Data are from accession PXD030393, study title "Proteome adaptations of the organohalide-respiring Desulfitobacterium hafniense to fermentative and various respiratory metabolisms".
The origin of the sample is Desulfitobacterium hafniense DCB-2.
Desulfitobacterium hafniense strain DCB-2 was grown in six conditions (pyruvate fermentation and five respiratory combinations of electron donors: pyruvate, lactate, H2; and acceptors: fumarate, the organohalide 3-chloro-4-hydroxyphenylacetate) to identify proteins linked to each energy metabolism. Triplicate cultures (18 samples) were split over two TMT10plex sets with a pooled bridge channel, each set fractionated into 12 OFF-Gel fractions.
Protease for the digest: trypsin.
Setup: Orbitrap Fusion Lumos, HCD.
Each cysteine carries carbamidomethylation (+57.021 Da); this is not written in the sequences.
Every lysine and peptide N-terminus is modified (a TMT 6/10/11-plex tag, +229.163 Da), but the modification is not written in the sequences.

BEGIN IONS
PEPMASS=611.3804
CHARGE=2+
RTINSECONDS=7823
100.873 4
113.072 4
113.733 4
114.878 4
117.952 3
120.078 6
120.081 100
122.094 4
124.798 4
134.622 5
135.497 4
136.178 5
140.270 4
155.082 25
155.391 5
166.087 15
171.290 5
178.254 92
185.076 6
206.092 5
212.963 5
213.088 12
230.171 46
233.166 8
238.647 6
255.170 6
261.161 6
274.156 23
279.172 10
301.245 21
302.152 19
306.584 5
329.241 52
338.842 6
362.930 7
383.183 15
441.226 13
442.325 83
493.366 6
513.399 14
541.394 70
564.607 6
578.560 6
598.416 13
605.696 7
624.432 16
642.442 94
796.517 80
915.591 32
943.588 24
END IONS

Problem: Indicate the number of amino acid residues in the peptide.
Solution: A total of 9 residues.

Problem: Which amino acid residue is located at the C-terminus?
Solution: Phenylalanine, symbol F.

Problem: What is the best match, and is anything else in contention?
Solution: VIVTPGFLF, probability 0.99

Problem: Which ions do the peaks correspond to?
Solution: 166.087 (y1); 279.172 (y2); 329.241 (b1); 442.325 (b2); 541.394 (b3); 642.442 (b4); 796.517 (b6); 943.588 (b7); 261.161 (y2-H2O); 624.432 (b4-H2O); 301.245 (a1); 513.399 (a3); 915.591 (a7); 155.082 (internal-PG); 302.152 (internal-PGF); 120.081 (immonium F); 230.171 (whole tag)